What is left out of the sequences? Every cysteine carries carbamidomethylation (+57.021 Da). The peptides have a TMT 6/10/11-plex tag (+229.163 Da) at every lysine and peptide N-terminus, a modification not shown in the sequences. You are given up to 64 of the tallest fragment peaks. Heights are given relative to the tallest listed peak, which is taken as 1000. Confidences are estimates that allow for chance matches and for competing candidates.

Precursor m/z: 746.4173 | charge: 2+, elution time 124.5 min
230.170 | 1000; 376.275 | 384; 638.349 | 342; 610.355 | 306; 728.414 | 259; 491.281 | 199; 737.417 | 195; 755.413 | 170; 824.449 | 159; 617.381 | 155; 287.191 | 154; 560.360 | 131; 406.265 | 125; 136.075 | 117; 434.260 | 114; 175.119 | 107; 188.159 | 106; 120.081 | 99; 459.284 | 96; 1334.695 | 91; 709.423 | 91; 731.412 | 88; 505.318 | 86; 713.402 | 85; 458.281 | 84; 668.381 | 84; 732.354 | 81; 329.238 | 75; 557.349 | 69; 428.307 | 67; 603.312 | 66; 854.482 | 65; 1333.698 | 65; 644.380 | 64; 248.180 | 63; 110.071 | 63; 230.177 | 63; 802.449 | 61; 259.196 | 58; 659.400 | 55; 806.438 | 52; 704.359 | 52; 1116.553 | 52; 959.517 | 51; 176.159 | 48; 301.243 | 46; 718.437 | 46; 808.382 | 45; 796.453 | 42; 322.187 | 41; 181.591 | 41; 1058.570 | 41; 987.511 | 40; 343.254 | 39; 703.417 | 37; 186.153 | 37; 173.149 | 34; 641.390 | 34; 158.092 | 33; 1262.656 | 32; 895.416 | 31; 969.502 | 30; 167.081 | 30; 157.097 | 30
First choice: GFGFVSYEK
Match probability: 0.99
PTMs: only the fixed ones; Elemental formula: C66[13C]8H108N12[15N]2O18; Intensity explained: 60%; Bonds covered: 8 of 8; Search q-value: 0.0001; Observed mass: 1490.820 Da; Order taken from the database: none
Assignments: [(120.081, "Imm-F"), (136.075, "Imm-Y"), (230.170, "tag ion"), (259.196, "a1"), (287.191, "b1"), (376.275, "y1"), (406.265, "a2"), (434.260, "b2"), (491.281, "b3"), (505.318, "y2"), (610.355, "a4"), (638.349, "b4"), (668.381, "y3"), (709.423, "a5"), (737.417, "b5"), (755.413, "y4"), (796.453, "a6"), (806.438, "b6-H2O"), (824.449, "b6"), (854.482, "y5"), (959.517, "a7"), (969.502, "b7-H2O"), (987.511, "b7"), (1058.570, "y7"), (1116.553, "b8")]
Probable co-eluting peptide: VVESSAPSLTNDEVEEFR (3+, m/z 746.38): y1 175.119, y2 322.187, b2 428.307, b3 557.349, b4 644.380, b5 731.412, b6 802.449, y6 808.382

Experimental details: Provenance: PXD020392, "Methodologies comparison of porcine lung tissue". Species of origin: Sus scrofa domesticus. Cleavage enzyme: trypsin. Instrument: Orbitrap Fusion Lumos; fragmentation: HCD.